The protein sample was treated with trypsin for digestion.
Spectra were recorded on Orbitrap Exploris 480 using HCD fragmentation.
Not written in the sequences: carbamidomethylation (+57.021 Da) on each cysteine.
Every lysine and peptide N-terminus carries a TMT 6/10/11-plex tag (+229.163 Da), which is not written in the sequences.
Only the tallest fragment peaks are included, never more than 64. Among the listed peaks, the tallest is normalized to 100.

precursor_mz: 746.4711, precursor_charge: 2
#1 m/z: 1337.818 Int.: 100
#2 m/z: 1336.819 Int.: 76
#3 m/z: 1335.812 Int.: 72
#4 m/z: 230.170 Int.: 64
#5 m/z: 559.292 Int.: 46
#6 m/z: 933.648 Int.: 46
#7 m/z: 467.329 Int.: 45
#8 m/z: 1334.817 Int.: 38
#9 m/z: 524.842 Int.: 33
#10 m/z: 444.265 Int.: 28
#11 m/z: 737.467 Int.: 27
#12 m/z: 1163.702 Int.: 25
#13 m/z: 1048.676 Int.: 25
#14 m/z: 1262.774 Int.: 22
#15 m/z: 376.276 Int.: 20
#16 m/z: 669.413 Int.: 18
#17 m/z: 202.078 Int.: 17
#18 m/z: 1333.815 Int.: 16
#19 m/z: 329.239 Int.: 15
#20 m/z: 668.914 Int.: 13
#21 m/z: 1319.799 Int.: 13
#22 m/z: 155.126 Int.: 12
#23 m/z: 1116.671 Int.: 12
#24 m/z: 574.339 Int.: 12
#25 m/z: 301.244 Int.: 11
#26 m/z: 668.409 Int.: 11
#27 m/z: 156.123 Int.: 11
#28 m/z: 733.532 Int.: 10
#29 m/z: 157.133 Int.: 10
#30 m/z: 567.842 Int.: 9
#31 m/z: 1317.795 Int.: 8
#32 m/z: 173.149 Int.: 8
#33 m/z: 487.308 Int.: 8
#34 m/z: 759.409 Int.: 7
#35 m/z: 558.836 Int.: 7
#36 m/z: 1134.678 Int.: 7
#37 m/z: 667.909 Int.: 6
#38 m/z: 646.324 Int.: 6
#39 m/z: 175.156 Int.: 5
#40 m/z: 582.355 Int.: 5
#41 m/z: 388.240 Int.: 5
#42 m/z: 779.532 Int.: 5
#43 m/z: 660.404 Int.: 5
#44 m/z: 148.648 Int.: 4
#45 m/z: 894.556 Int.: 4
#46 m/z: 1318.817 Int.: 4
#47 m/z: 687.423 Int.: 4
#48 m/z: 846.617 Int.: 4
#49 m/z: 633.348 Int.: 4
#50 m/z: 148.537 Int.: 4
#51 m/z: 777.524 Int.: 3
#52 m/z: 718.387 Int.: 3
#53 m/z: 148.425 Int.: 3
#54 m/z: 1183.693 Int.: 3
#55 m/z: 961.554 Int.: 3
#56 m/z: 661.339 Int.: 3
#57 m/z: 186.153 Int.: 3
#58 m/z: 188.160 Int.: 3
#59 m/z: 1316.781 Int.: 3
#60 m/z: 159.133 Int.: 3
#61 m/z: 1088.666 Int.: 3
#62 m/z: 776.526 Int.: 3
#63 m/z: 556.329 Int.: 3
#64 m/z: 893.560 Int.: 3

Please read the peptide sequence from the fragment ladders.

Precursor: m/z 746.4711; charge: 2+; neutral mass: 1490.928 Da.

y series, read from the C-terminus, starting from water plus a proton (19.018):
y1 376.276: +357.258 = K(+229.16)
y2 733.532: +357.256 = K(+229.16)
y3 846.617: +113.085 = L/I
y4 933.648: +87.031 = S
y5 1048.676: +115.028 = D
y6 1163.702: +115.026 = D
Step from the last y ion to MH+: 328.23 = V with the terminal +229.16

b ladder from the N-terminus, baseline proton = 1.007:
b1 329.239: +328.232 = V with the terminal +229.16
b2 444.265: +115.026 = D
b3 559.292: +115.027 = D
b4 646.324: +87.032 = S
b5 759.409: +113.085 = L/I
b6 1116.671: +357.262 = K(+229.16)
From the end of the b ladder to the whole peptide (MH+, less water): 357.25 = K(+229.16)

VDDSLKK, calculated mass 1490.928 Da, is the peptide that was matched. These steps cannot tell L from I.

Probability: 0.99
Matched peaks:
230.170  intact tag
301.244  a1
329.239  b1
376.276  y1
444.265  b2
467.329  y4^2
524.842  y5^2
558.836  b6^2
559.292  b3
582.355  y6^2
646.324  b4
733.532  y2
737.467  precursor-H2O^2
759.409  b5
846.617  y3
933.648  y4
1048.676  y5
1088.666  a6
1116.671  b6
1163.702  y6